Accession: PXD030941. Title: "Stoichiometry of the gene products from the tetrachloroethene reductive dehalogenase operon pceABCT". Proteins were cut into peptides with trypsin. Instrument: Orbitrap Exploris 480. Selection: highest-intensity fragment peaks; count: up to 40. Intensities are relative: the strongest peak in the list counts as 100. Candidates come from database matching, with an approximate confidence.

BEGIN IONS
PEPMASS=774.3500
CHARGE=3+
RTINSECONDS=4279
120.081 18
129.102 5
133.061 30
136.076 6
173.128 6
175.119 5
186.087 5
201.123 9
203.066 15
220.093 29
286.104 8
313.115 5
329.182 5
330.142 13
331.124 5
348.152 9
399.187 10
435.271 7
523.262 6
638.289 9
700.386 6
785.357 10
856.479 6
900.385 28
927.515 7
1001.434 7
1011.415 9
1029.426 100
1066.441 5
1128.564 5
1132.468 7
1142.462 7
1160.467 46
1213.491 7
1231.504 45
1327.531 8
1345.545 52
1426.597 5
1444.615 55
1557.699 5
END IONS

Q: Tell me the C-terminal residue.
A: Asparagine, i.e. N.

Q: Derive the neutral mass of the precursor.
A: Taking the proton mass 1.00728 off the m/z and then multiplying by 3 gives 2320.028 Da.

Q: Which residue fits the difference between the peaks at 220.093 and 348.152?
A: It works out to 128.059, which fits glutamine (Q) (residue mass 128.059).

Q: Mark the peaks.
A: 133.06 is y1+, 220.09 is y2+, 348.15 is y3+, 523.26 is b6+, 638.29 is b7+, 785.36 is b8+, 900.39 is b9+, 1029.43 is b10+, 1160.47 is b11+, 1231.50 is b12+, 1345.55 is b13+, 1444.62 is b14+, 1557.70 is b15+, 203.07 is y2-NH3+, 330.14 is y3-H2O+, 331.12 is y3-NH3+, 1011.42 is b10-H2O+, 1142.46 is b11-H2O+, 1213.49 is b12-H2O+, 1327.53 is b13-H2O+, 1426.60 is b14-H2O+, 1001.43 is a10+, 1132.47 is a11+, 173.13 is int LS-CO, 186.09 is int AN, 201.12 is int LS, 329.18 is int SIQ, 120.08 is Imm-F

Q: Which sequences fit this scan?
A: AAGHSVDFDEMANVLSESIQSN [0.99]

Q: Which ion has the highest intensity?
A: The peak at m/z 1029.426 is the ion b10+, which here means the first 10 residues (AAGHSVDFDE), charge 1+.

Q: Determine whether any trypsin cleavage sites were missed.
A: None present.